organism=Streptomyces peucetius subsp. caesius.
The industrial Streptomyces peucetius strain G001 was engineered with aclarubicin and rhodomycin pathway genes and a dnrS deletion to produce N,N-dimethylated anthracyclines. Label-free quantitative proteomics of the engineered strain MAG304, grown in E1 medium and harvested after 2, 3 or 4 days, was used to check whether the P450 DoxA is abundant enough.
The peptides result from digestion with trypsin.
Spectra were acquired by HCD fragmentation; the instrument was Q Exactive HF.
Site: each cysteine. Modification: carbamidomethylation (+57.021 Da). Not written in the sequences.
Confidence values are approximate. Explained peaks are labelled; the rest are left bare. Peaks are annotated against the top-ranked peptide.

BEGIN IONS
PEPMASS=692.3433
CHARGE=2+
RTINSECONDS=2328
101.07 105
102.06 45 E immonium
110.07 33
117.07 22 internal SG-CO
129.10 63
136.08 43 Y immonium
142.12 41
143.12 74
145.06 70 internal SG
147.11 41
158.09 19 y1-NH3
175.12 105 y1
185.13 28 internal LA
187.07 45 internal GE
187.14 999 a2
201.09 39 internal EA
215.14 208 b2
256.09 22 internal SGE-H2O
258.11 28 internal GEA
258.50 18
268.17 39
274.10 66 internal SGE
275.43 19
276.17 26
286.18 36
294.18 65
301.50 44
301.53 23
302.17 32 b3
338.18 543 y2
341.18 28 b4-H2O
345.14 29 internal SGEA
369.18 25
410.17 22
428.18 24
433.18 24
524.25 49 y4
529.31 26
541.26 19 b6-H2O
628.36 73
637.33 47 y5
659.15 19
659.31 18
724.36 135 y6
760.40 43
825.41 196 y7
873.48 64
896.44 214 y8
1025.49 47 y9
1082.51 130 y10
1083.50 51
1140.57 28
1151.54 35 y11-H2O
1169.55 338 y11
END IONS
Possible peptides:
* TLSGEATSLADYR - 0.99
PTMs: none
Calculated mass: 1382.6678 Da
Residues the ladder does not order: T1-L2, A10-D11